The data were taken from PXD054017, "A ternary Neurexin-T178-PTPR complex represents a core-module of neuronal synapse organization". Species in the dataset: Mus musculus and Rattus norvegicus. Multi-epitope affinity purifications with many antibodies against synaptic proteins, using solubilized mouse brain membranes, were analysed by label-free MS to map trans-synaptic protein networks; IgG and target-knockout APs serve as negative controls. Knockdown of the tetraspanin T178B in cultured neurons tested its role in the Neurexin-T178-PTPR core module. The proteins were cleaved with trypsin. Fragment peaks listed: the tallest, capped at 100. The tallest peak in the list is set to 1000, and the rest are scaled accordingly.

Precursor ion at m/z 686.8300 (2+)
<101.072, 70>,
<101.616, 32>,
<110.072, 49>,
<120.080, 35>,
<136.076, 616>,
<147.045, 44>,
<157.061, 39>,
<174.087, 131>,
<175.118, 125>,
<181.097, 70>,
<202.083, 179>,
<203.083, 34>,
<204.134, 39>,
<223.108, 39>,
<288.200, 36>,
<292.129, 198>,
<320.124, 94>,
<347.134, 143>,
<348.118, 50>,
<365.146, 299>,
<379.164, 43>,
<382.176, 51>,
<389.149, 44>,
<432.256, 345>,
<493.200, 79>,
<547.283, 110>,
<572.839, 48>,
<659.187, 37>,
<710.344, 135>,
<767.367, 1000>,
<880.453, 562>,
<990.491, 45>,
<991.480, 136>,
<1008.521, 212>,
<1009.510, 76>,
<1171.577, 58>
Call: NSYQIGYDGSLR (99%)
PTMs: none
Molecular formula: C59H89N17O21
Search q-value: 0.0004
Fragment annotation: 101.072 [imm(Q)] | 136.076 [imm(Y)] | 174.087 [a2] | 175.118 [y1] | 202.083 [b2] | 203.083 [b2 isotope] | 288.200 [y2] | 292.129 [YQ internal] | 347.134 [b3-H2O] | 348.118 [b3-NH3] | 365.146 [b3] | 379.164 [SYQ internal] | 432.256 [y4] | 493.200 [b4] | 547.283 [y5] | 710.344 [y6] | 767.367 [y7] | 880.453 [y8] | 990.491 [y9-H2O] | 991.480 [y9-NH3] | 1008.521 [y9] | 1171.577 [y10]